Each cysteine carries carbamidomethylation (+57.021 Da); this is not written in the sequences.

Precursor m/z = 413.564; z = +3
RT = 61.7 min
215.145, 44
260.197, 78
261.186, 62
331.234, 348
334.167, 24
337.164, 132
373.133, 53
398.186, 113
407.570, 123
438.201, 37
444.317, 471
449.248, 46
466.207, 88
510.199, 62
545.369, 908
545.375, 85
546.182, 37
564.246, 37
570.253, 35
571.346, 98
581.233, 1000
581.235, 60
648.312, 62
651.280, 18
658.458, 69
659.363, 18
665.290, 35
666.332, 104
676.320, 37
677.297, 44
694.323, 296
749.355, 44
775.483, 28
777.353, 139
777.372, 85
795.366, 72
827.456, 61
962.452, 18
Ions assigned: 260.197 y2 +LK, 331.234 y3 +A, 444.317 y4 +L, 545.369 y5 +T, 658.458 y6 +I, 337.164 b3 +AHQ, 466.207 b4 +E, 581.233 b5 +D, 694.323 b6 +I, 795.366 b7 +T, 398.186 b7 2+, 677.297 b6-NH3, 777.353 b7-H2O, 962.452 b9-NH3, 510.199 int HQED
Peptide: AHQEDITLALK
Estimated confidence: 99%
Modified residues: none | Calculated monoisotopic mass: 1237.6667 Da | Cleavages seen: 7 of 10 | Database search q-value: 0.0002

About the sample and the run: The sample under study is from Xenopus laevis. The sample: material: chromatin immunoprecipitate from sperm nuclei replicated in egg extract; extract: formaldehyde cross-linked chromatin immunoprecipitation, in-gel tryptic digest. Proteins were proteolysed with trypsin. Acquisition was done on TripleTOF 4600.